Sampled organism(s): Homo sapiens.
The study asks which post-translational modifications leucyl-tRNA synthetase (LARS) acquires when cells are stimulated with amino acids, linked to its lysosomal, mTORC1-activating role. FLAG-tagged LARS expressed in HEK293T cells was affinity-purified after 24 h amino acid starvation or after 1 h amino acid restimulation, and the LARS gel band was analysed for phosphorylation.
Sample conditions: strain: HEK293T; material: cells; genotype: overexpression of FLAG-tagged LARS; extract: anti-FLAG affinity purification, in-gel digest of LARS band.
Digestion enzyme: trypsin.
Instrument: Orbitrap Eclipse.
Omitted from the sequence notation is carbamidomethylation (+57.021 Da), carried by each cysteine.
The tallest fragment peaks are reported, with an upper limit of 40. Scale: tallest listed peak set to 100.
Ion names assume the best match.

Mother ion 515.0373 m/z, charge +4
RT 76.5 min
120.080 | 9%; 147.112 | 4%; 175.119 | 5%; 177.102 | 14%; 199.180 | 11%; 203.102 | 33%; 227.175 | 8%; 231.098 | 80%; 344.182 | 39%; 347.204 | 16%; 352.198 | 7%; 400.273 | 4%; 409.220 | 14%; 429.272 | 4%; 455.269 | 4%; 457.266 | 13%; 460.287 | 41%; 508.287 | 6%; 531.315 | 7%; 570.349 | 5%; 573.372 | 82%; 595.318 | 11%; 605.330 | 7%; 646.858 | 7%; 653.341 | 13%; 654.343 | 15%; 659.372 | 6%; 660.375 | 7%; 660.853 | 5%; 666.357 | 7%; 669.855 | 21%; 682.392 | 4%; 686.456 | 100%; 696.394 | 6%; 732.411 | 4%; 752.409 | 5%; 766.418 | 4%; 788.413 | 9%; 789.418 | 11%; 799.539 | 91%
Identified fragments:
- 175.119: y1
- 409.220: y3
- 508.287: y4
- 595.318: y5
- 666.357: y6
- 646.858: b11(2+)
- 696.394: b12(2+)
- 766.418: b14-H2O(2+)
- 120.080: imm. F
Candidate sequences:
1. KLLLFDRHPDGVASVSFR (prob. 90%)
Formula: C94H149N27O25 | Precursor mass error: -0.8 ppm | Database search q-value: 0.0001 | Organism: Homo sapiens | Precursor neutral mass: 2056.120 Da | Stretches of unproven order: K1-G11, S16-F17
Probably mixed in: TEIIILATR (2+), giving b2 231.098, b3 344.182, y3 347.204, b4 457.266, y4 460.287, b5 570.349, y5 573.372, y6 686.456, y7 799.539